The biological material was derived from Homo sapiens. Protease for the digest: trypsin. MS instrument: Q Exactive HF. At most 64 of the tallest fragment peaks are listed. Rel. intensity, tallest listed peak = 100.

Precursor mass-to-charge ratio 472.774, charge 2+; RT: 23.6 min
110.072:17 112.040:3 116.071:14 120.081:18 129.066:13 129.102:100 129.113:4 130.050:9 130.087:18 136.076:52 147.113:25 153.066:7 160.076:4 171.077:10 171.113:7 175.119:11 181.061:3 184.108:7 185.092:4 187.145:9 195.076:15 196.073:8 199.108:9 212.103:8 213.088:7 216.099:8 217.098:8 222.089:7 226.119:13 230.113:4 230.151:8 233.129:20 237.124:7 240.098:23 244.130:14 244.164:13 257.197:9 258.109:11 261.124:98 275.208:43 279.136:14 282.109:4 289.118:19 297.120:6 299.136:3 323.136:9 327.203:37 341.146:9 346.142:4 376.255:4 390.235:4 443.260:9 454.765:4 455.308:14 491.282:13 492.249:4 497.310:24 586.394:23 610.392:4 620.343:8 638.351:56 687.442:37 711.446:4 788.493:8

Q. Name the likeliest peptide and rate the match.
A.
1) (+42.01)-NTTIPTKK, very likely

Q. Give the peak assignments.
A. 129.102 [y1-H2O]; 275.208 [y2]; 327.203 [int PTK]; 687.442 [y6]; 147.113 [y1]; 586.394 [y5]; 240.098 [b2-H2O]; 130.087 [y1-NH3]; 129.066 [a1]; 258.109 [b2]; 341.146 [b3-H2O]; 257.197 [y2-H2O]; 788.493 [y7]; 230.113 [a2]; 376.255 [y3]

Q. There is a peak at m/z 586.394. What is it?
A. m/z 586.394 is due to y5, that is, the last 5 residues (IPTKK), charge 1+.